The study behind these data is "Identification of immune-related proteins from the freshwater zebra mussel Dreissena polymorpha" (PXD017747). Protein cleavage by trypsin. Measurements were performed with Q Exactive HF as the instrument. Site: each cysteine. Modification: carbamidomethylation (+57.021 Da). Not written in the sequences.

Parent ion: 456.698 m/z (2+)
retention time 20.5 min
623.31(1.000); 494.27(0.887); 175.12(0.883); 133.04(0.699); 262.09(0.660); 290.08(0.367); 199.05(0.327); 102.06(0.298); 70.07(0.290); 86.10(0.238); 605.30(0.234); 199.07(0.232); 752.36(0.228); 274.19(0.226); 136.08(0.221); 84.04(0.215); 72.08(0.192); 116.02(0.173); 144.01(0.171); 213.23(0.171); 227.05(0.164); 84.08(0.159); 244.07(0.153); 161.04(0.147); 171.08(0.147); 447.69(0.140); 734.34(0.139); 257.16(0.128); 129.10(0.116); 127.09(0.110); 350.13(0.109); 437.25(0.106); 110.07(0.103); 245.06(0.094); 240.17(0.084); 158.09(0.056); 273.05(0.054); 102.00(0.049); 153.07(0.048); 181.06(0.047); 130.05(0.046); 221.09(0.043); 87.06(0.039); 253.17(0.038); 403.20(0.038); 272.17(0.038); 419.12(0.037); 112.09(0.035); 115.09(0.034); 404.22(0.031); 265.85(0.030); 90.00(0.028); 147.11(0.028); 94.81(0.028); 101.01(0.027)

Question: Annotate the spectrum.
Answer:
* 175.12 = y1
* 274.19 = y2
* 437.25 = y3
* 494.27 = y4
* 623.31 = y5
* 752.36 = y6
* 290.08 = b2
* 419.12 = b3
* 158.09 = y1-NH3
* 257.16 = y2-NH3
* 605.30 = y5-H2O
* 734.34 = y6-H2O
* 133.04 = a1
* 262.09 = a2
* 447.69 = precursor-H2O^2
* 221.09 = int(GY)
* 350.13 = int(EGY)
* 72.08 = immonium V
* 84.04 = immonium E-H2O
* 102.06 = immonium E
* 112.09 = immonium R-NH3
* 136.08 = immonium Y

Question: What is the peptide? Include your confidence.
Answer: CEEGYVR
Match probability: 99%

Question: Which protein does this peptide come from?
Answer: Uncharacterized protein (DPMN_154730, A0A9D4FLN7), residues 160 to 166.

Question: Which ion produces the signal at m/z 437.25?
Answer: m/z 437.25 represents y3, namely the last 3 residues (YVR), charge 1+.

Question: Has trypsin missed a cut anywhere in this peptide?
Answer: No, none.